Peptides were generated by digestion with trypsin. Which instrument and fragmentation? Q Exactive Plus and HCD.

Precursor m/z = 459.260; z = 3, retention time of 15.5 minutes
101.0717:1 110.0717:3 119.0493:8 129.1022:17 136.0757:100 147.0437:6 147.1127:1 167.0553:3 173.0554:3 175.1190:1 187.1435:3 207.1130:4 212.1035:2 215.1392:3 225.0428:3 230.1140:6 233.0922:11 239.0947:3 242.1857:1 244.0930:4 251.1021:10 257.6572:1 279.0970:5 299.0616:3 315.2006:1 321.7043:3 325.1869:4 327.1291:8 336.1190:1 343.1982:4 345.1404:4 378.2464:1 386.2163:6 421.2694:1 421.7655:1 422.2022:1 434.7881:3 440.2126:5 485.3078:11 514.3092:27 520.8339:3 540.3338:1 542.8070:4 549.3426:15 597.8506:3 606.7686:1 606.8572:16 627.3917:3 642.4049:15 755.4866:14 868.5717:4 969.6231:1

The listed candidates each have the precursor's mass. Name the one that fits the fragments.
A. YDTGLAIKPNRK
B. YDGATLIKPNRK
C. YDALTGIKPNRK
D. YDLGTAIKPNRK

B
In terms of matched b and y ions, the counts are 10 for A, 16 for B, 10 for C and 10 for D.

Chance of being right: 99%
Identified fragments: 129.10 [y1-H2O] | 136.08 [immonium Y] | 147.11 [y1] | 173.06 [internal DG] | 187.14 [internal TL-CO] | 212.10 [internal PN] | 215.14 [internal TL] | 230.11 [internal GAT] | 242.19 [internal IK] | 244.09 [internal DGA] | 251.10 [a2] | 257.66 [y4^2+] | 279.10 [b2] | 321.70 [y5^2+] | 336.12 [b3] | 343.20 [internal GATL] | 345.14 [internal DGAT] | 378.25 [y6^2+] | 434.79 [y7^2+] | 485.31 [y8^2+] | 514.31 [y4] | 520.83 [y9^2+] | 540.33 [y10-H2O^2+] | 549.34 [y10^2+] | 597.85 [y11-H2O^2+] | 606.86 [y11^2+] | 642.40 [y5] | 755.49 [y6] | 868.57 [y7] | 969.62 [y8]